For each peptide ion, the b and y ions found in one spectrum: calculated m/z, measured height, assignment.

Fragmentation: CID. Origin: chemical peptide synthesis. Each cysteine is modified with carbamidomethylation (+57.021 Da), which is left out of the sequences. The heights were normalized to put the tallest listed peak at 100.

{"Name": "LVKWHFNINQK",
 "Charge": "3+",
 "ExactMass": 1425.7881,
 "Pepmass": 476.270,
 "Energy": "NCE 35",
 "masses": [147.113,171.131,195.111,213.160,251.653,264.171,275.171,308.674,332.700,341.255,382.208,389.214,406.234,450.738,463.256,502.298,519.798,527.334,543.778,576.819,607.825,616.341,640.849,657.359,664.393,763.410,811.461,900.469,925.504,1038.588,1086.548,1152.631],
 "heights": [1,1,1,11,1,1,1,1,6,1,10,4,8,4,6,7,3,2,33,5,100,14,7,36,9,9,1,3,1,1,2,1],
 "label": ["y1","b3^2","y3^2","b2","y4^2","b4^2","y2","y5^2","b5^2","b3","y6^2","y3","b6^2","y7^2","b7^2","y4","b8^2","b4","y8^2","b9^2","y9^2","y5","b10^2","y10^2","b5","y6","b6","y7","b7","b8","y8","b9"]}

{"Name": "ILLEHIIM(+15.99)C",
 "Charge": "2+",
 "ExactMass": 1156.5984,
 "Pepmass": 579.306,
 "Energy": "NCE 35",
 "masses": [179.048,227.175,303.684,326.084,340.259,439.168,466.222,469.302,490.286,522.764,552.252,606.361,689.311,719.445,818.354,832.529,931.438,979.565,1044.522],
 "heights": [19,13,1,60,2,14,22,4,10,7,5,5,7,20,9,100,51,81,4],
 "label": ["y1","b2","b5^2","y2","b3","y3","y7^2","b4","b8^2","y8^2","y4","b5","y5","b6","y6","b7","y7","b8","y8"]}

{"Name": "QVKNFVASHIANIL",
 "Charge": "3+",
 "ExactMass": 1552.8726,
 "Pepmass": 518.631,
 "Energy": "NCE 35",
 "masses": [228.134,235.640,245.186,309.174,340.708,356.229,358.708,359.229,384.224,394.227,419.743,430.266,437.743,469.277,470.272,543.350,562.814,598.333,599.833,617.341,655.354,663.880,680.409,711.896,716.409,767.441,787.446,838.478,874.478,937.547,1011.537,1195.658],
 "heights": [1,1,3,1,1,1,6,6,1,1,1,1,4,5,1,1,2,11,1,1,35,1,1,100,1,1,1,3,1,1,1,1],
 "label": ["b2","b4^2","y2","b5^2","y6^2","b3","b6^2","y3","y7^2","b7^2","y8^2","y4","b8^2","y9^2","b4","y5","b10^2","b11^2","y11^2","b5","b12^2","y12^2","y6","b13^2","b6","y7","b7","y8","b8","y9","b9","b11"]}

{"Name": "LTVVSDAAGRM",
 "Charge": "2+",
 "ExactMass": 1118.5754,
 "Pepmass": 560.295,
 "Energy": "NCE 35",
 "masses": [215.139,253.131,306.159,310.645,314.207,354.161,363.181,403.695,413.276,434.218,453.229,485.769,500.308,503.753,505.255,615.335,620.282,686.372,707.314,757.409,806.383,814.430,905.451,970.532,1006.499],
 "heights": [9,1,4,1,10,1,26,1,23,21,19,50,10,3,20,8,38,8,100,12,58,2,41,19,2],
 "label": ["b2","y5^2","y2","y6^2","b3","y7^2","y3","y8^2","b4","y4","y9^2","b10^2","b5","y10^2","y5","b6","y6","b7","y7","b8","y8","b9","y9","b10","y10"]}

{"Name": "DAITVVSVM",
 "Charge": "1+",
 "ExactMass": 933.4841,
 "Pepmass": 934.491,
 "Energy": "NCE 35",
 "masses": [300.155,336.159,401.203,435.227,500.271,534.296,599.340,635.343,686.372,748.427,785.440,819.464],
 "heights": [1,1,2,1,13,1,45,7,36,2,100,3],
 "label": ["b3","y3","b4","y4","b5","y5","b6","y6","b7","y7","b8","y8"]}

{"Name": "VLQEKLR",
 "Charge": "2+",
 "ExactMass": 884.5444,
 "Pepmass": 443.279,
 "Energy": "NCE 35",
 "masses": [175.119,213.160,273.174,288.203,337.203,341.218,356.224,393.745,416.298,470.261,545.341,598.356,673.399,711.440,786.483],
 "heights": [7,18,1,12,25,8,1,73,22,6,41,2,100,7,6],
 "label": ["y1","b2","y4^2","y2","y5^2","b3","b6^2","y6^2","y3","b4","y4","b5","y5","b6","y6"]}

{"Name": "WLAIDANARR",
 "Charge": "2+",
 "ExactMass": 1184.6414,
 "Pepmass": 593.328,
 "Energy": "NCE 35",
 "masses": [175.119,294.172,300.171,331.220,351.686,371.208,402.257,408.228,443.746,484.292,500.288,506.272,516.300,587.337,599.319,670.356,702.364,784.399,815.448,855.436,886.485,999.569,1011.537],
 "heights": [18,74,45,2,9,46,5,12,40,8,22,6,6,100,8,3,20,1,9,2,18,2,43],
 "label": ["y1","y5^2","b2","y2","y6^2","b3","y3","y7^2","y8^2","b4","y9^2","b9^2","y4","y5","b5","b6","y6","b7","y7","b8","y8","y9","b9"]}

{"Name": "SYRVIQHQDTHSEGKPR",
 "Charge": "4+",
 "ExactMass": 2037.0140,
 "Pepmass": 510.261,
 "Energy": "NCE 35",
 "masses": [153.101,175.119,196.115,204.106,225.126,229.148,251.103,253.640,270.812,272.172,293.669,295.496,310.182,337.185,338.182,374.211,376.525,385.523,400.267,405.714,407.204,410.207,431.209,442.741,456.238,457.288,484.904,506.272,506.770,513.752,527.918,544.613,546.925,564.283,577.781,586.331,589.624,596.647,614.807,619.356,621.975,646.311,651.001,673.363,683.337,710.340,726.853,747.415,791.374,810.422,819.885,883.932,884.474,894.467,911.469,1012.532,1026.496,1127.559,1154.555,1228.607],
 "heights": [1,2,1,1,1,4,1,1,1,7,1,1,2,18,2,3,1,1,3,5,5,1,14,22,79,36,14,1,1,1,6,2,2,100,20,12,7,2,7,11,4,25,4,30,16,2,1,19,6,1,1,1,4,1,1,1,1,1,1,1],
 "label": ["y4^3","y1","y5^3","b3^2","y6^3","y4^2","b2","b4^2","y7^3","y2","y5^2","b7^3","b5^2","y6^2","b8^3","b6^2","b9^3","y10^3","y3","y7^2","b3","b10^3","y11^3","b7^2","y8^2","y4","b12^3","b4","b8^2","y9^2","b13^3","y14^3","b14^3","b9^2","y10^2","y5","b15^3","y15^3","b10^2","b5","b16^3","y11^2","y16^3","y6","b11^2","y12^2","b12^2","b6","b13^2","y7","b14^2","b15^2","b7","y15^2","y8","b8","y9","b9","y10","b10"]}

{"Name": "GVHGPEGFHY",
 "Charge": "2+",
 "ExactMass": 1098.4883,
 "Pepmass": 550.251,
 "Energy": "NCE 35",
 "masses": [157.097,182.081,289.140,294.156,319.140,351.178,375.166,391.185,403.677,448.230,459.714,466.208,472.206,523.230,577.273,634.294,652.273,749.325,781.363,806.347,918.422,943.406,1042.474],
 "heights": [1,4,1,21,11,15,1,2,2,1,62,2,100,13,6,2,1,26,16,53,5,3,1],
 "label": ["b2","y1","b6^2","b3","y2","b4","y6^2","b8^2","y7^2","b5","b9^2","y3","y8^2","y4","b6","b7","y5","y6","b8","y7","b9","y8","y9"]}

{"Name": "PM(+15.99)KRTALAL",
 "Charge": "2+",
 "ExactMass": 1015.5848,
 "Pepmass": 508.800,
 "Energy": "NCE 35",
 "masses": [203.139,245.095,265.149,316.223,351.192,373.190,386.756,387.260,407.734,443.252,460.273,488.308,529.292,630.339,644.409,701.376,772.504,814.460,885.497,919.539],
 "heights": [5,6,1,2,3,2,9,9,52,100,8,2,2,2,6,5,14,10,4,1],
 "label": ["y2","b2","b4^2","y3","b6^2","b3","y7^2","y4","b7^2","b8^2","y8^2","y5","b4","b5","y6","b6","y7","b7","b8","y8"]}

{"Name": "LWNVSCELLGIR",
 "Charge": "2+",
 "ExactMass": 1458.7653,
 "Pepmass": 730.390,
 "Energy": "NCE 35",
 "masses": [288.203,300.171,345.224,350.721,414.214,458.309,474.253,513.282,571.393,580.808,600.314,673.848,700.435,760.345,860.466,889.387,947.498,1002.471,1046.566,1115.555,1160.609,1172.577,1285.661,1346.688],
 "heights": [3,21,35,1,24,20,1,21,10,4,6,7,11,3,27,4,100,11,22,24,51,5,20,1],
 "label": ["y2","b2","y3","y6^2","b3","y4","y8^2","b4","y5","y10^2","b5","y11^2","y6","b6","y7","b7","y8","b8","y9","b9","y10","b10","b11","y11"]}

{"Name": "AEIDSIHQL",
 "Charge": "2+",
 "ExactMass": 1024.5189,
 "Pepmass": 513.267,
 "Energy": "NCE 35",
 "masses": [201.087,260.160,299.171,314.171,383.690,397.219,413.227,429.198,447.719,477.748,516.230,597.336,629.314,712.362,766.373,825.446,894.432,954.489],
 "heights": [50,4,1,17,13,40,33,14,24,5,1,28,13,74,6,100,7,1],
 "label": ["b2","y2","y5^2","b3","b7^2","y3","y7^2","b4","b8^2","y8^2","b5","y5","b6","y6","b7","y7","b8","y8"]}